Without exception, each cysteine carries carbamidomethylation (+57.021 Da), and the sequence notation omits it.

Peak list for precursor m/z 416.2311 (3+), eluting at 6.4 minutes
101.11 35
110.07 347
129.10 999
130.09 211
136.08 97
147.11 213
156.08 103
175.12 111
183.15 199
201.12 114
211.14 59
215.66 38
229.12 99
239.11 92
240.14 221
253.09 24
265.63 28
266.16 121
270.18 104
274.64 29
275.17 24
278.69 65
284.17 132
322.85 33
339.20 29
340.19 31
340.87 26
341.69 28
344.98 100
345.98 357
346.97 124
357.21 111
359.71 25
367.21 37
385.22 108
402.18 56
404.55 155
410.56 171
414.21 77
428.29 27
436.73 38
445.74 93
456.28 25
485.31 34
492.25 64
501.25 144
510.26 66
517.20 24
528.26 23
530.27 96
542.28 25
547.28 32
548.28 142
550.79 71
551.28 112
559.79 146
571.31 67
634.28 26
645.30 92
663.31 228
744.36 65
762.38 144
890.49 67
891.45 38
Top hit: KVEKVDYTHK, secure, 99%
Modifications: none | Calculated monoisotopic mass: 1245.6717 Da | Intensity explained: 70% | Bonds covered: 9 of 9 | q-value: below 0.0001 | Protein: Elongation factor G (fusA, Q0RRS4) | Organism: Frankia alni | Order taken from the database: none
Ion assignments: 129.10 (y1-H2O), 110.07 (immonium H), 663.31 (y5), 147.11 (y1), 130.09 (y1-NH3), 410.56 (prec-NH3 3+), 559.79 (y9 2+), 762.38 (y6), 501.25 (y8-H2O 2+), 548.28 (y4), 284.17 (y2), 266.16 (y2-H2O), 201.12 (internal VE-CO), 551.28 (y9-NH3 2+), 357.21 (b3), 385.22 (y3), 229.12 (internal VE), 136.08 (immonium Y), 530.27 (y4-H2O), 445.74 (y7 2+), 645.30 (y5-H2O), 239.11 (internal TH), 550.79 (b9 2+), 890.49 (y7), 510.26 (y8 2+), 744.36 (y6-H2O), 211.14 (b2-NH3), 402.18 (internal YTH), 436.73 (y7-H2O 2+), 367.21 (y3-H2O), 101.11 (a1), 485.31 (b4), 340.19 (b3-NH3), 339.20 (b3-H2O), 274.64 (y4 2+), 265.63 (y4-H2O 2+), 341.69 (b6-NH3 2+), 542.28 (b9-NH3 2+), 456.28 (internal VEKV), 517.20 (internal DYTH)

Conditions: The material is from Frankia alni ACN14a. Recorded for this sample: strain: ACN14a. The sample was digested using trypsin. These spectra were measured on Q Exactive.